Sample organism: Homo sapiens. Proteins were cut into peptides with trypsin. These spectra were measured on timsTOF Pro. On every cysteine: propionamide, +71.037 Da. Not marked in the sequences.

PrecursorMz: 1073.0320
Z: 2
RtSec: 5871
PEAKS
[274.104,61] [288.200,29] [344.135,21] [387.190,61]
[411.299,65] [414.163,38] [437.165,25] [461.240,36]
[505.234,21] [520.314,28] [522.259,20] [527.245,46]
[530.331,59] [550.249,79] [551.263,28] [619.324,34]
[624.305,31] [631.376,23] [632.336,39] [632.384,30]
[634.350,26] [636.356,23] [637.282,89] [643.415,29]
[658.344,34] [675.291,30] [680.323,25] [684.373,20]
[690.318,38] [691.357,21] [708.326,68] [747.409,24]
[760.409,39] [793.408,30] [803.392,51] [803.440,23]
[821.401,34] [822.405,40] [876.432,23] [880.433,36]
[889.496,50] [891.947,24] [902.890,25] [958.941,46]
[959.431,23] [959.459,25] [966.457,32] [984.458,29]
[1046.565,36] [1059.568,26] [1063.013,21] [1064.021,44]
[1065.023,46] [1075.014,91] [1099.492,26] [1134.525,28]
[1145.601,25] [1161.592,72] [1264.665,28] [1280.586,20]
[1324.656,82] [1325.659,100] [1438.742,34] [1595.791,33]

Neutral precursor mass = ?
2144.049 Da, which is the difference m/z − 1.00728 multiplied by 2.

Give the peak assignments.
274.104 [b3]; 288.200 [y2]; 387.190 [b4]; 437.165 [internal YDGT]; 522.259 [a5]; 530.331 [y4]; 550.249 [b5]; 637.282 [b6]; 643.415 [y5]; 680.323 [a7]; 690.318 [b7-H2O]; 708.326 [b7]; 793.408 [a8]; 803.392 [b8-H2O]; 821.401 [b8]; 966.457 [b9-H2O]; 984.458 [b9]; 1046.565 [y9]; 1064.021 [precursor-H2O 2+]; 1099.492 [b10]; 1161.592 [y10]; 1324.656 [y11]; 1325.659 [y11 M+1]; 1595.791 [y14]

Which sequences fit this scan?
#1 SDAIYSALYDGTNMIEIIR, probability 99%

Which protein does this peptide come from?
Low-density lipoprotein receptor-related protein 1B (LRP1B, Q9NZR2), residues 1446 to 1464.

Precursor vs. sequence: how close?
The expected m/z is 1073.0303, making the error +1.6 ppm.